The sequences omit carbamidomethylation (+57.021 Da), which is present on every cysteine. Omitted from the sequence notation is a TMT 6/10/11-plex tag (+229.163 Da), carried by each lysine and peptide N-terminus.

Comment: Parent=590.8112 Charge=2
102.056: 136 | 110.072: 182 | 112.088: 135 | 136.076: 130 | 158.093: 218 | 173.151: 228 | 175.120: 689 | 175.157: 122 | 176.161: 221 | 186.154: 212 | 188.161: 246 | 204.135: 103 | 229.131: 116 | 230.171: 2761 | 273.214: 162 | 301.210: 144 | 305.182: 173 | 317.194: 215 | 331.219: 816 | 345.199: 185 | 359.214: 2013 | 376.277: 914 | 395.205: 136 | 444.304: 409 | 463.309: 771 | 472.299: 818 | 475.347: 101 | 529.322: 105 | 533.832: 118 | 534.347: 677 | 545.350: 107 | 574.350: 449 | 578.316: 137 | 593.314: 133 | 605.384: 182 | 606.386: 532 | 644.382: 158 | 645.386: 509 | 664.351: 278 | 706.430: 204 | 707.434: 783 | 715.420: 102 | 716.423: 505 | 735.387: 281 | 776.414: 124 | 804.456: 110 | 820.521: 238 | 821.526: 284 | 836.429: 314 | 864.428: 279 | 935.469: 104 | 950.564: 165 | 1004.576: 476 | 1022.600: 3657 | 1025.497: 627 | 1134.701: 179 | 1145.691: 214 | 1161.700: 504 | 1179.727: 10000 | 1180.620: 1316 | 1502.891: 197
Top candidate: DTFAAEAAR
Chance of being right: 0.85
Other candidates: -
Molecular formula: C48[13C]4H82N13[15N]O17 | Calculated mass: 1179.6087 Da | Matched intensity: 20% | Backbone bonds with an ion: 7 of 8 | Protein: Universal stress protein (H16_B2238, Q0JZ04) | Species: Cupriavidus necator | Precursor neutral mass: 1179.608 Da | Order not fixed by the main ion series: T2-F3
Peak identities: {"intact tag": 230.171, "p": 1180.620, "y1": 175.120, "y8": 836.429, "b5": 735.387, "b6": 864.428, "b4": 664.351, "y1-NH3": 158.093, "y3": 317.194, "b1": 345.199, "imm E": 102.056, "imm R-NH3": 112.088, "b3": 593.314, "y2-NH3": 229.131, "b7": 935.469}

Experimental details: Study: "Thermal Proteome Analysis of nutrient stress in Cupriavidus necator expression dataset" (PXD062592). The sample comes from Cupriavidus necator H16. Recorded for this sample: strain: H16; material: cells. The peptides come from proteins digested with trypsin. Source instrument: Q Exactive. These are deconvoluted peaks, so an ion of higher charge, the precursor included, can appear at its 1+ m/z.